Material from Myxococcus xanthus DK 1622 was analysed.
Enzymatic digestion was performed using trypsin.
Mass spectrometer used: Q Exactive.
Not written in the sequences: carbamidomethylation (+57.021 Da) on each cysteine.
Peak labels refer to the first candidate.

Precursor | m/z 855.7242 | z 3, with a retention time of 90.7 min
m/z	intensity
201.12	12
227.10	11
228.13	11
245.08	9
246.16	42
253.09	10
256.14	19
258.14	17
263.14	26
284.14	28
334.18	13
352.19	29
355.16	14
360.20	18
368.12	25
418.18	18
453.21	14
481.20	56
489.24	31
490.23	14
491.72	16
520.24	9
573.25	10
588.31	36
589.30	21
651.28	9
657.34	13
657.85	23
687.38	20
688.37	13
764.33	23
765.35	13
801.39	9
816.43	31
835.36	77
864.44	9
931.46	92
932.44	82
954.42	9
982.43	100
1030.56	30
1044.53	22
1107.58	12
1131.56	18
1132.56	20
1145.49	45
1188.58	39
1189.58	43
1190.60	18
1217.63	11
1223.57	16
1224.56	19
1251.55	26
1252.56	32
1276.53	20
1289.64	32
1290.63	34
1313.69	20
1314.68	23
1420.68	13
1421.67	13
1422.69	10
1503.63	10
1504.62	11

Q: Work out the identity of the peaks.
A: 246.16 (y2); 360.20 (y3); 489.24 (y4); 588.31 (y5); 687.38 (y6); 816.43 (y7); 931.46 (y8); 1044.53 (y9); 1131.56 (y10); 1188.58 (y11); 1289.64 (y12); 1420.68 (y13); 253.09 (b2); 368.12 (b3); 481.20 (b4); 764.33 (b7); 835.36 (b8); 418.18 (b8^2+); 982.43 (b9); 491.72 (b9^2+); 1145.49 (b10); 573.25 (b10^2+); 1276.53 (b11); 1503.63 (b14-H2O); 453.21 (a4); 201.12 (SI internal); 227.10 (PE internal); 245.08 (DE internal); 258.14 (GSI internal); 355.16 (PEGA internal); 1132.56 (y10 isotope); 1504.62 (b14-H2O isotope)

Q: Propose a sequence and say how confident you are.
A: HDDIPEGAFYMTGSIDEVVENAR [confident, 99%]

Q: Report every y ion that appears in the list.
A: y2, y3, y4, y5, y6, y7, y8, y9, y10, y11, y12 and y13.

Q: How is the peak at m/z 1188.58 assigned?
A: It is y11 at m/z 1188.58: the last 11 residues (GSIDEVVENAR), charge 1+.